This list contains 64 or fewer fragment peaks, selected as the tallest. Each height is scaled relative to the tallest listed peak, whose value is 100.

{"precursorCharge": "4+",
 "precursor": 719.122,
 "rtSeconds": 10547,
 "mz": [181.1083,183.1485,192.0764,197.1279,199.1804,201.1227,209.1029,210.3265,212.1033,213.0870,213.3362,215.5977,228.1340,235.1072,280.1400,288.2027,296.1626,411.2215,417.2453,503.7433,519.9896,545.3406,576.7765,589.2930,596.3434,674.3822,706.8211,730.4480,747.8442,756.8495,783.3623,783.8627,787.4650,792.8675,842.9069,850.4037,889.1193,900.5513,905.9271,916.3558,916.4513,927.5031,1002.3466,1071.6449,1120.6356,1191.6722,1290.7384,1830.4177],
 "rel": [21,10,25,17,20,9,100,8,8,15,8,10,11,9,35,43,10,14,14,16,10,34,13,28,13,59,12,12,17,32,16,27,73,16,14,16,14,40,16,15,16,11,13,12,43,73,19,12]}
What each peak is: a2 at 181.1083 | b2 at 209.1029 | internal VAG at 228.1340 | b3 at 280.1400 | y2 at 288.2027 | y3 at 417.2453 | y4 at 545.3406 | b11++ at 576.7765 | y10++ at 596.3434 | y5 at 674.3822 | b14-H2O++ at 747.8442 | b14++ at 756.8495 | b15-H2O++ at 783.3623 | b15-H2O++ M+1 at 783.8627 | y6 at 787.4650 | b9-H2O at 850.4037 | y24+++ at 889.1193 | y7 at 900.5513 | b18++ at 905.9271 | y9 at 1120.6356 | y10 at 1191.6722 | y11 at 1290.7384
Candidates:
- AHASTEGITHFMQTAVAGYLIEKELR: high
Chemical formula: C127H201N35O39S | Monoisotopic mass: 2872.4542 Da | Matched intensity: 67% | Bonds covered: 14 of 25 | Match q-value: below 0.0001 | Protein: Phosphoglycerate kinase (pgk, Q8KAE1) | Protein's organism: Chlorobaculum tepidum | Observed mass: 2872.459 Da

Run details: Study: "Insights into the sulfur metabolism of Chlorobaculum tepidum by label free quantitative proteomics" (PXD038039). The sample was sourced from Chlorobaculum tepidum TLS. The sample: material: whole cell lysate; time: 40 hours post incubation. Digest: trypsin. Frag. method: HCD.